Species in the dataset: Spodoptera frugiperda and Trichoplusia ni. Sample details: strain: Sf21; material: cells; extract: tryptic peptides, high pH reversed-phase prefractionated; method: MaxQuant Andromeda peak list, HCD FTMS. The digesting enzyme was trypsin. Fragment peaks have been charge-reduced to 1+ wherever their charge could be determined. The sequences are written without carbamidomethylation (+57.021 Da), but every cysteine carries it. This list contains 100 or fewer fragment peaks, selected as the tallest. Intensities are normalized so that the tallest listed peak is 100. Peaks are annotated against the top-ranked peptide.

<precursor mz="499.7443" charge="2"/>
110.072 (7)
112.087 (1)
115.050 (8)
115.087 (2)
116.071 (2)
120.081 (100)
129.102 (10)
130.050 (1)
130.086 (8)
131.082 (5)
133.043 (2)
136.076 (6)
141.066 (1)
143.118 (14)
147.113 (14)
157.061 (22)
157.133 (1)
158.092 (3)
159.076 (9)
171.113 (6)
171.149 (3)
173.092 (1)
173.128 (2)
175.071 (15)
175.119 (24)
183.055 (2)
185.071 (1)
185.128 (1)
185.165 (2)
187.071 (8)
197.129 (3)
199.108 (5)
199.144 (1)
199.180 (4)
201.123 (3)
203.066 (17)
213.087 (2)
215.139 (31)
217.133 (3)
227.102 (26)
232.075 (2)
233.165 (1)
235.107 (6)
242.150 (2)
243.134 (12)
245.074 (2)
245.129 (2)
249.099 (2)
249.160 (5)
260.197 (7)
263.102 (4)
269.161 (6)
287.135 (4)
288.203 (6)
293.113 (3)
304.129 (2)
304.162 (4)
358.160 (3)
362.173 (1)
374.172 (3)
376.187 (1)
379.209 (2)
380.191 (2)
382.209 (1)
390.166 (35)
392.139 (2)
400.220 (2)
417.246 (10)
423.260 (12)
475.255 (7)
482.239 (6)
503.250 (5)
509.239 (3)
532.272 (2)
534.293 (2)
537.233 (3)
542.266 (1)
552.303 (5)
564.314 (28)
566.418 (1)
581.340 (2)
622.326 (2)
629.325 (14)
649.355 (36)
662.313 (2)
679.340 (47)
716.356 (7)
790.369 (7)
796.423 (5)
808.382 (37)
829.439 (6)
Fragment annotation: 147.113 y1, 260.197 y2, 423.260 y3, 552.303 y4, 649.355 y5, 796.423 y6, 203.066 b2, 129.102 y1-H2O, 130.086 y1-NH3, 534.293 y4-H2O, 175.071 a2, 374.172 internal FPE, 390.166 internal PEY, 503.250 internal PEYI, 537.233 internal FPEY, 120.081 immonium F, 136.076 immonium Y
Rank 1: SDFPEYIK (99%)
Modified residues: none
Theoretical neutral mass: 997.4757 Da
Bond coverage: 6 of 7
From protein: RNA helicase (LOC118272656, A0A9R0D9B2)
Measured neutral mass: 997.474 Da